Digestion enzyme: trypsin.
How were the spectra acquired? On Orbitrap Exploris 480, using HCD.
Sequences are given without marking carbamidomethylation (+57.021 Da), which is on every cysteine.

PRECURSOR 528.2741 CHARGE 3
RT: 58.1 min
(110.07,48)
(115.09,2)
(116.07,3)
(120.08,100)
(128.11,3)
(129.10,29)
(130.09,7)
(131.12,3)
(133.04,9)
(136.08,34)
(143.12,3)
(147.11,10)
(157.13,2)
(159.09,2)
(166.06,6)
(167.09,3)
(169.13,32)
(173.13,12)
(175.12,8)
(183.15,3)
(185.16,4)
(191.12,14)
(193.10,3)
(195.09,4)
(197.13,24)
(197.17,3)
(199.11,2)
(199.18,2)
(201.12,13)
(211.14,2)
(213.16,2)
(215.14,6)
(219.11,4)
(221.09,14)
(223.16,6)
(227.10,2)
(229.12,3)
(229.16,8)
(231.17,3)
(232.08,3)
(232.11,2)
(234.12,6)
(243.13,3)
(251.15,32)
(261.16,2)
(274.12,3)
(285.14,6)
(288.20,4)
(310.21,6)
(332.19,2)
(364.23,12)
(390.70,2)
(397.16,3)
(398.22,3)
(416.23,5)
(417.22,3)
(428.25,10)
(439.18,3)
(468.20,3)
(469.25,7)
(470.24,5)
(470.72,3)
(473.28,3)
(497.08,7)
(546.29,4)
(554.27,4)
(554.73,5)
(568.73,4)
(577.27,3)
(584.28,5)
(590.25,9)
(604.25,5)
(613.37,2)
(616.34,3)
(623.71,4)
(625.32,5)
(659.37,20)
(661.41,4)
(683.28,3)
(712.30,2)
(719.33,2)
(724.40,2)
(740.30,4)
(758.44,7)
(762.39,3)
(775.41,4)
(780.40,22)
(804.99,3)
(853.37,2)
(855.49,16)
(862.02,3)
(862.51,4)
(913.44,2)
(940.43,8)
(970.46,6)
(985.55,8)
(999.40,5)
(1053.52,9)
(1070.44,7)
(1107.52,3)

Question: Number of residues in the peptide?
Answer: 14 residues.

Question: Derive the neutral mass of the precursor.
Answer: 1581.800 Da [(m/z − 1.00728) × 3].

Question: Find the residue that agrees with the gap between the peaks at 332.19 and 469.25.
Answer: The step is 137.06; histidine (H) has residue mass 137.06 and matches it.

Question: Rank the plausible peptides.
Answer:
  YGLPVLCPVDHQGK, 0.99

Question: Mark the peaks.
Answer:
147.11 → y1
332.19 → y3
469.25 → y4
584.28 → y5
780.40 → y7
390.70 → y7^2
940.43 → y8
470.72 → y8^2
1053.52 → y9
625.32 → y11^2
417.22 → y11^3
221.09 → b2
129.10 → y1-18
130.09 → y1-17
762.39 → y7-18
193.10 → a2
310.21 → int(LPV)
470.24 → int(PVLC)
577.27 → int(PVDHQ)
110.07 → imm(H)
133.04 → imm(C(cam))
136.08 → imm(Y)